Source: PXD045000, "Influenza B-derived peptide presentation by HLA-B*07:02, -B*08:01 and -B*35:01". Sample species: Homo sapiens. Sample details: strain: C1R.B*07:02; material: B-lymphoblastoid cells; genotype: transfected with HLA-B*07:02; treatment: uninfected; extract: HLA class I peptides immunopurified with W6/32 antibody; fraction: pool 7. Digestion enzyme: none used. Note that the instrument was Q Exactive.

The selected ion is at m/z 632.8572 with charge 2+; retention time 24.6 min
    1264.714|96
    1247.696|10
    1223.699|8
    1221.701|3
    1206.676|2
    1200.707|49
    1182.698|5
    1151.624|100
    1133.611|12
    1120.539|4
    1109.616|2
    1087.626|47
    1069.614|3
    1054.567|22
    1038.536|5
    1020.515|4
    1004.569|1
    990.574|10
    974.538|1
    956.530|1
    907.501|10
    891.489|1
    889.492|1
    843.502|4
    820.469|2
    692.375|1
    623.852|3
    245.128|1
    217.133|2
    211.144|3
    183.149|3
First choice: IPFSKRKM(+15.99)EL - confident
Modified residues: oxidation on M8
Calculated monoisotopic mass: 1263.7009 Da
Protein match: Protein mono-ADP-ribosyltransferase PARP4 (PARP4, Q9UKK3)
Protein positions: 1243-1252
Species: Homo sapiens
Observed mass: 1263.700 Da
Fragment assignments: y5 = 692.375, y6 = 820.469, y7 = 907.501, y8 = 1054.567, y9 = 1151.624, b2 = 211.144, b8 = 1004.569, b9 = 1133.611, y7-CH4SO = 843.502, y7-H2O = 889.492, y8-CH4SO = 990.574, y9-CH4SO = 1087.626, b9-CH4SO = 1069.614, a2 = 183.149, parent-H2O^2 = 623.852